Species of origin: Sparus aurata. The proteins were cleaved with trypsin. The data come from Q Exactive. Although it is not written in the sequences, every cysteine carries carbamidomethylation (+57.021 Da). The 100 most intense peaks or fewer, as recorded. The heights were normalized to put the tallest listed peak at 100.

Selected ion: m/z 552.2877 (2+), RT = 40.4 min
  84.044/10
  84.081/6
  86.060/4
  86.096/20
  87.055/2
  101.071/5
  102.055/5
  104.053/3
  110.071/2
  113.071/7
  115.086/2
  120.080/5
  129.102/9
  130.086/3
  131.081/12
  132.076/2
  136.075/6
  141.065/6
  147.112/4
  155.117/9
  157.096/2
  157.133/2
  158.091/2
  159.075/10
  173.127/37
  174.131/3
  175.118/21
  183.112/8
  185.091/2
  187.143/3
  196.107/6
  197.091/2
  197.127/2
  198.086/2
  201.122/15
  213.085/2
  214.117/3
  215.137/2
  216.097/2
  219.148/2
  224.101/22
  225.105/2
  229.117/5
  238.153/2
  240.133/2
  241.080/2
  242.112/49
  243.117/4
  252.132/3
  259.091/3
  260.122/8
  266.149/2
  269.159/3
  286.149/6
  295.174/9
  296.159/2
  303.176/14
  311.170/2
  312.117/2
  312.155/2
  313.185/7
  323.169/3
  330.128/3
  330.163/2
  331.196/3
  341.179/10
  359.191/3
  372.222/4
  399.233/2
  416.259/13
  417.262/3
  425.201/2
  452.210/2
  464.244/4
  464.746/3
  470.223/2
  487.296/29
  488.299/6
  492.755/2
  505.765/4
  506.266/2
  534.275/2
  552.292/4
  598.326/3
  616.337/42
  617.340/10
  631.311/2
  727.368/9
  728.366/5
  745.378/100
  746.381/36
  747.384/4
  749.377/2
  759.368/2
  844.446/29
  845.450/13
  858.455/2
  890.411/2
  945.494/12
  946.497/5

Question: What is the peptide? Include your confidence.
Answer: GTTVEEALQR
Probability: 0.99
Other contenders: none close

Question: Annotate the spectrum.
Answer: 84.04 immonium E-H2O; 86.10 immonium L/I; 101.07 immonium Q; 102.06 immonium E; 131.08 a2; 141.07 b2-H2O; 158.09 y1-NH3; 159.08 b2; 173.13 TV-CO internal; 174.13 TV-CO internal isotope; 175.12 y1; 183.11 TV-H2O internal; 201.12 TV internal; 229.12 VE internal; 241.08 EE-H2O internal; 242.11 b3-H2O; 243.12 b3-H2O isotope; 259.09 EE internal; 260.12 b3; 286.15 y2-NH3; 303.18 y2; 312.12 EEA-H2O internal; 312.16 TVE-H2O internal; 313.19 ALQ internal; 330.13 EEA internal; 330.16 TVE internal; 331.20 a4; 341.18 b4-H2O; 359.19 b4; 399.23 y3-NH3; 416.26 y3; 417.26 y3 isotope; 464.24 y8-H2O(2+); 464.75 y8-H2O(2+) isotope; 470.22 b5-H2O; 487.30 y4; 488.30 y4 isotope; 598.33 y5-H2O; 616.34 y5; 617.34 y5 isotope; 727.37 y6-H2O; 728.37 y6-H2O isotope; 745.38 y6; 746.38 y6 isotope; 747.38 y6 2nd isotope; 844.45 y7; 845.45 y7 isotope; 945.49 y8; 946.50 y8 isotope

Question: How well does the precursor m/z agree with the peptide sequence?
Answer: With a calculated m/z of 552.2882, the error comes to -0.9 ppm.

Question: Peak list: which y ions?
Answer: y1, y2, y3, y4, y5, y6, y7 and y8.